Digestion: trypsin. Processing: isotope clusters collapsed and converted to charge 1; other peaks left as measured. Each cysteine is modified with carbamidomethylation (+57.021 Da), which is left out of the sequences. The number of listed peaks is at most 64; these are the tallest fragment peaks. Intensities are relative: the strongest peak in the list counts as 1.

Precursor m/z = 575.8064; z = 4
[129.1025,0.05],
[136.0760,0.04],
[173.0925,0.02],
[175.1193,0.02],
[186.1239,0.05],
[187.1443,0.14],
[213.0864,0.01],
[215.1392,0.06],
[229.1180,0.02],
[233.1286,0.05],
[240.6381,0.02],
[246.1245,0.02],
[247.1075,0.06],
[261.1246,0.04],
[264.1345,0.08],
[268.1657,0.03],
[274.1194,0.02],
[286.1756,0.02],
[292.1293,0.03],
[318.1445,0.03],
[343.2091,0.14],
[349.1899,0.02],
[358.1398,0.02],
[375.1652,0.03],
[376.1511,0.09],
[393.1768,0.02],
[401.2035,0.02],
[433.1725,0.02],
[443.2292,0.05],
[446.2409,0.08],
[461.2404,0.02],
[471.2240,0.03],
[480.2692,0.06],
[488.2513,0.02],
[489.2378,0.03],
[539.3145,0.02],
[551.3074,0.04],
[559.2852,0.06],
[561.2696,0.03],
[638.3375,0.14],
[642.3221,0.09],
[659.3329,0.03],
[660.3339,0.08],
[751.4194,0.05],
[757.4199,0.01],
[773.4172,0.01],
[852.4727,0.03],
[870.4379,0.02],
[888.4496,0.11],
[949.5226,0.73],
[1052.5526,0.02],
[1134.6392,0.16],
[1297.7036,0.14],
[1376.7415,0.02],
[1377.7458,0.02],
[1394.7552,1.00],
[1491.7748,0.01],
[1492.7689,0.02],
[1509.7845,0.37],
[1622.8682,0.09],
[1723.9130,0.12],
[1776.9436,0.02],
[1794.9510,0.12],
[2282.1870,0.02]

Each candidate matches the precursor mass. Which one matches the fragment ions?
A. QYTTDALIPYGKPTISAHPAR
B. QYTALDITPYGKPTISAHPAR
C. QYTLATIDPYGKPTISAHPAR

C: QYTLATIDPYGKPTISAHPAR. Matched b and y ion counts: 15 for A, 16 for B and 19 for C.

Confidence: 99%
Peak annotations: y1 at 175.1193, y3 at 343.2091, y4 at 480.2692, y4++ at 240.6381, y5 at 551.3074, y6 at 638.3375, y7 at 751.4194, y8 at 852.4727, y9 at 949.5226, y10++ at 539.3145, y11 at 1134.6392, y12 at 1297.7036, y13 at 1394.7552, y14 at 1509.7845, y15 at 1622.8682, y16 at 1723.9130, y17 at 1794.9510, b2 at 292.1293, b3 at 393.1768, y13-H2O at 1376.7415, y14-H2O at 1491.7748, y14-NH3 at 1492.7689, y17-H2O at 1776.9436, b2-H2O at 274.1194, b3-H2O at 375.1652, b3-NH3 at 376.1511, b4-H2O at 488.2513, b4-NH3 at 489.2378, b5-H2O at 559.2852, b6-H2O at 660.3339, b7-H2O at 773.4172, b8-H2O at 888.4496, a2 at 264.1345, internal-AT at 173.0925, internal-GK at 186.1239, internal-TL-CO at 187.1443, internal-DP at 213.0864, internal-TL at 215.1392, internal-ID at 229.1180, internal-PY-CO at 233.1286, internal-PY at 261.1246, internal-TLA-H2O at 268.1657, internal-TLA at 286.1756, internal-PYG at 318.1445, internal-YGK at 349.1899, internal-ATID at 401.2035, internal-DPYG at 433.1725, internal-PYGK at 446.2409, immonium Y at 136.0760, y13-H2O M+1 at 1377.7458